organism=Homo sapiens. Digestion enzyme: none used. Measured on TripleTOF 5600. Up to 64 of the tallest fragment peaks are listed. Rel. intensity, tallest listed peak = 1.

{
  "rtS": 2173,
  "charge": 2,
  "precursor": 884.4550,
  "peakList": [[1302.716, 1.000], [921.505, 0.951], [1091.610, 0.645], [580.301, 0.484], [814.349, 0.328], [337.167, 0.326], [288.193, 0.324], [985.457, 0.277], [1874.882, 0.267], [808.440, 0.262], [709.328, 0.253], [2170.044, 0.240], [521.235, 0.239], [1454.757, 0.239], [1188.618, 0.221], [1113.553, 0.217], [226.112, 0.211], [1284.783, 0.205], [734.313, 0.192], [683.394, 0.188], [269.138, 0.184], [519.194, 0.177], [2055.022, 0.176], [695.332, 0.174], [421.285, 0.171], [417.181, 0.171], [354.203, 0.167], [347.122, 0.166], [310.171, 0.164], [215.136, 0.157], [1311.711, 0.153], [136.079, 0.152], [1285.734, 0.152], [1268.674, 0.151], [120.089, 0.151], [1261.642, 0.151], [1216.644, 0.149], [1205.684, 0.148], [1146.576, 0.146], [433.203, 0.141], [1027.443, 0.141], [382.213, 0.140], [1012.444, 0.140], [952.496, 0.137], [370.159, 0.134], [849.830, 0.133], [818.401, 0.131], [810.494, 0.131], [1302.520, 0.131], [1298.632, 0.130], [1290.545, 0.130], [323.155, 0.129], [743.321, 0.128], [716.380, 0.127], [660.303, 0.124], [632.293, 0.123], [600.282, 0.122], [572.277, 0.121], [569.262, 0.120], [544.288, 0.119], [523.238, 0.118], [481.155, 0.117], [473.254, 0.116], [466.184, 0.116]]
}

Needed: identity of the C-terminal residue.
Arginine (R).

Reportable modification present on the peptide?
Yes, the following: cyclisation to pyroglutamate on the N-terminus.

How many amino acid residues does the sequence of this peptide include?
Number of residues: 15.

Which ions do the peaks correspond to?
288.19 = y2 +IR | 580.30 = y4 +YE | 695.33 = y5 +D | 808.44 = y6 +L | 921.51 = y7 +I | 1091.61 = y9 +GI | 1205.68 = y10 +N | 1302.72 = y11 +P | 466.18 = b4 | 734.31 = b7 +PNG | 1188.62 = b11 | 382.21 = internal PNGI

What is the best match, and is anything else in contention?
(pyro)-QPEQPNGIILDYEIR - firm

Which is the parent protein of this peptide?
Ephrin type-B receptor 1 (EPHB1, P54762), residues 456 to 470.